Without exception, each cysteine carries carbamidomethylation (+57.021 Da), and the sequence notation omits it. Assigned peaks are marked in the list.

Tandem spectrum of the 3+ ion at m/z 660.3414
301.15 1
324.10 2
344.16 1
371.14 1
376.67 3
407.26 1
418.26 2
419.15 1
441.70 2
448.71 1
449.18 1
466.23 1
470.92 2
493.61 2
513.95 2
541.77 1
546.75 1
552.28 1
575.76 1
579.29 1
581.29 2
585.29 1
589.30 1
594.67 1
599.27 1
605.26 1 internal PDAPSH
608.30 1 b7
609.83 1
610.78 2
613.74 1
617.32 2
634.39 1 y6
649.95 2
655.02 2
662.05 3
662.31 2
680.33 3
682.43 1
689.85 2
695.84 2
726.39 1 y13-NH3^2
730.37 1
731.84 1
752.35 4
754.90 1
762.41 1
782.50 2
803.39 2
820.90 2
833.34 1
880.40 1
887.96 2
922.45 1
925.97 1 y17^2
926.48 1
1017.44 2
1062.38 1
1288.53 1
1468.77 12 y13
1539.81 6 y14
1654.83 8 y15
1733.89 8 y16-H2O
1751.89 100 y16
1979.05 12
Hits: {"AGVPDAPSHFQHTAGLVFK": 0.70, "other": 0.30}
Neutral mass: 1978.002 Da

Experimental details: The sample was sourced from Flavobacterium johnsoniae. Sample details: medium: CYE medium. Peptides were generated by digestion with trypsin. Data were collected on timsTOF Pro.